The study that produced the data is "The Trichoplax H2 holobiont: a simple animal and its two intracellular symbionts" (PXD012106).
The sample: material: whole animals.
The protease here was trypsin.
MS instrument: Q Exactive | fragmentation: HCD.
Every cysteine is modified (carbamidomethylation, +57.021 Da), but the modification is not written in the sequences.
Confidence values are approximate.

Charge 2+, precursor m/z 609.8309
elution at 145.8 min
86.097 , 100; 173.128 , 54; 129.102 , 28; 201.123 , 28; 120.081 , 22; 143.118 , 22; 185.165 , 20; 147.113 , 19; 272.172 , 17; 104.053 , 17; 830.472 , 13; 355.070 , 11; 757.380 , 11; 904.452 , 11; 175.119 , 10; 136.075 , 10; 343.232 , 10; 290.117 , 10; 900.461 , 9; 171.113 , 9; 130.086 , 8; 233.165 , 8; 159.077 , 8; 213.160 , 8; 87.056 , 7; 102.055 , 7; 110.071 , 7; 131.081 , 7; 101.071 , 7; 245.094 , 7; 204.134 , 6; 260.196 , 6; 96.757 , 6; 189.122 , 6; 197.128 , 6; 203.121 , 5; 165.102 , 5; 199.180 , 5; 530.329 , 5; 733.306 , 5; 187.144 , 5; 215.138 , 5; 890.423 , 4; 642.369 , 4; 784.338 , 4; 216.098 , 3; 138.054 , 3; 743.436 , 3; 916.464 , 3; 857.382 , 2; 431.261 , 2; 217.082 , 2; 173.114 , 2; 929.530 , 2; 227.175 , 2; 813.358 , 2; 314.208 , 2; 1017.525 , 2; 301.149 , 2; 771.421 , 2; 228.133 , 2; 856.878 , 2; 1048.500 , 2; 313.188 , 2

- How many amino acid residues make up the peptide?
  13 residues in total.

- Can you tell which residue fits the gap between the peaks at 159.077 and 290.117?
  A difference of 131.040 is observed; it matches methionine (M), residue mass 131.040.

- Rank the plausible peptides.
  SAMVSNVVGGIGK
Match confidence: secure, 99%

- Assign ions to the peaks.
  86.097 L/I immonium, 87.056 N immonium, 104.053 M immonium, 129.102 y1-18, 130.086 y1-17, 131.081 a2, 147.113 y1, 159.077 b2, 204.134 y2, 228.133 int. GGI, 290.117 b3, 301.149 int. VSN, 313.188 int. NVV, 431.261 y5, 530.329 y6, 743.436 y8, 830.472 y9

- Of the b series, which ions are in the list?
  b2 and b3.

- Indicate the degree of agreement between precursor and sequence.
  The mass error is +2.8 ppm, as the calculated m/z is 609.8292.

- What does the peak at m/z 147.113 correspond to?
  m/z 147.113 is identified as y1, representing the last residue (K), charge 1+.